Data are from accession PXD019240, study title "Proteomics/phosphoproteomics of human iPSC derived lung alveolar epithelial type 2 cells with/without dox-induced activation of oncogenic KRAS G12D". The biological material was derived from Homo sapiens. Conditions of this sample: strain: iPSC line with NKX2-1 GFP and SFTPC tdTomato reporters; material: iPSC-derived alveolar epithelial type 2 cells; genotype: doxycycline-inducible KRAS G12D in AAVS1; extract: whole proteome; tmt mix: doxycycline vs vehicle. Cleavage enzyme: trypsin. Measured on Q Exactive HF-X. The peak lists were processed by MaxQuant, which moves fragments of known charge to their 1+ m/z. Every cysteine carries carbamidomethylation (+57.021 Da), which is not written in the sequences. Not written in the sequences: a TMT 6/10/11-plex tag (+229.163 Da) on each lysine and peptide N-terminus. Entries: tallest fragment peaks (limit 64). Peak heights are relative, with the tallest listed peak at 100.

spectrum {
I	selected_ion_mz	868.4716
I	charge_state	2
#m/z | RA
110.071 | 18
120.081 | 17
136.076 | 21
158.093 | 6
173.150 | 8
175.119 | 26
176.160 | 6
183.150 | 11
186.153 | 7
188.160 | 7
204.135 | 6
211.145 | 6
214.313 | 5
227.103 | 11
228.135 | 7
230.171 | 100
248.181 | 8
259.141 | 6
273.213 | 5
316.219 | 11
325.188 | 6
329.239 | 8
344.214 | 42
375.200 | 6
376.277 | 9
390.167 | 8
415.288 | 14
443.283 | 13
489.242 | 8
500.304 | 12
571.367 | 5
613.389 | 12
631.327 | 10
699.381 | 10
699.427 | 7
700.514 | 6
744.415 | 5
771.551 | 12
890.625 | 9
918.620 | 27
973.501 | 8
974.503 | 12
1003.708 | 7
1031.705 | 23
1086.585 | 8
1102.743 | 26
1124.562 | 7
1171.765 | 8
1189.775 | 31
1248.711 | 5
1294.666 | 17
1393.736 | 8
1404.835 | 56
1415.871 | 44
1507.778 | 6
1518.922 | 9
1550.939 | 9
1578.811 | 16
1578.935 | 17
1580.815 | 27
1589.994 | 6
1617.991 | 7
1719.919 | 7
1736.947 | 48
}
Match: NVGLCEAIVQFTR [secure, 99%]
PTMs: only the fixed ones
Molecular formula: C73[13C]4H127N20[15N]O22S
Calculated monoisotopic mass: 1734.9290 Da
Bond coverage: 7 of 12
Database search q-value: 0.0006
Protein: Vacuolar fusion protein CCZ1 homolog (CCZ1, P86791)
Precursor neutral mass: 1734.929 Da
Residues whose order the peaks leave open: C5-A7, V9-T12
Ion assignments: y1 (175.119); b1 (344.214); b2 (443.283); b3 (500.304); b4 (613.389); b7 (973.501); b8 (1086.585); y1-NH3 (158.093); y2-NH3 (259.141); a1 (316.219); a2 (415.288); immonium F (120.081); whole tag (230.171)